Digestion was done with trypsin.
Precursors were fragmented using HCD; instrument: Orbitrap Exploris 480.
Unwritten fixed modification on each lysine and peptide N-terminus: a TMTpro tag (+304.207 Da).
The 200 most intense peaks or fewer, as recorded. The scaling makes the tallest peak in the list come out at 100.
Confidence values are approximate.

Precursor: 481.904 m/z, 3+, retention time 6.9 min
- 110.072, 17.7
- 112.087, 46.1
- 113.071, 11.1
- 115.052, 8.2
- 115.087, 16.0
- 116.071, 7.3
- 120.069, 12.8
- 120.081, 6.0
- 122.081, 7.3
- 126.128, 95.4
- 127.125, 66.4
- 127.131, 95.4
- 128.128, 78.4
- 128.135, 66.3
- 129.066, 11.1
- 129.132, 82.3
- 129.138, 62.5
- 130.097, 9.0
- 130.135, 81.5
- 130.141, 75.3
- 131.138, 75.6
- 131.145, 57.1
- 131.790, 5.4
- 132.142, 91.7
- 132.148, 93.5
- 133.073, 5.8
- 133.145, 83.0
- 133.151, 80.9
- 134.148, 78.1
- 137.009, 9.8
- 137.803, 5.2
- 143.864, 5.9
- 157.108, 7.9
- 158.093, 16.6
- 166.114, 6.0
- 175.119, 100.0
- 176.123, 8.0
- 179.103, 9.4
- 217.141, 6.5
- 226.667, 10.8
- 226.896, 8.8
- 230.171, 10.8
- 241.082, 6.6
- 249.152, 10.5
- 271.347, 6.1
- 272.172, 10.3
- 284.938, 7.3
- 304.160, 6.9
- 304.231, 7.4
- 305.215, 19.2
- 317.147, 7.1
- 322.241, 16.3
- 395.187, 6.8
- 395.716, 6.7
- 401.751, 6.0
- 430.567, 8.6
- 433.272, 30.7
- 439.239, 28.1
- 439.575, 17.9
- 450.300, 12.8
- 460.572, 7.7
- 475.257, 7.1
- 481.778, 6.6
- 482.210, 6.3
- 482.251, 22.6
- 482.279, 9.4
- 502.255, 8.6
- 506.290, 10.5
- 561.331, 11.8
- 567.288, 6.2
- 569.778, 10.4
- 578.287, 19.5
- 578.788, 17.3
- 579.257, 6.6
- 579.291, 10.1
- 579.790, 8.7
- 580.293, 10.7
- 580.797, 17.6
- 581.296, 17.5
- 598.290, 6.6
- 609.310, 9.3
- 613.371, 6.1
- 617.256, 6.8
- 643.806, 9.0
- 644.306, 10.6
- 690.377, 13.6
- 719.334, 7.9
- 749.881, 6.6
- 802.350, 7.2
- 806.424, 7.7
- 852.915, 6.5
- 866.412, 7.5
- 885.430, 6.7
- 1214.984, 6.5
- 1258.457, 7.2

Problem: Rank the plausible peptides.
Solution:
#1 QQEEM[Oxidation]M[Oxidation]RR, very strong

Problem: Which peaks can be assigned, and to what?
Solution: 175.119 y1 | 166.114 y2^2 | 433.272 b1 | 561.331 b2 | 690.377 b3 | 157.108 y1-H2O | 158.093 y1-NH3 | 460.572 precursor-CH4SO^3 | 112.087 Imm-R-NH3 | 305.215 whole tag | 126.128 tag reporter | 127.125 tag reporter | 127.131 tag reporter | 128.128 tag reporter | 128.135 tag reporter | 129.132 tag reporter | 129.138 tag reporter | 130.135 tag reporter | 130.141 tag reporter | 131.138 tag reporter | 131.145 tag reporter | 132.142 tag reporter | 132.148 tag reporter | 133.145 tag reporter | 133.151 tag reporter | 134.148 tag reporter | 176.123 y1 iso1

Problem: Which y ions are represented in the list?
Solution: y1 and y2.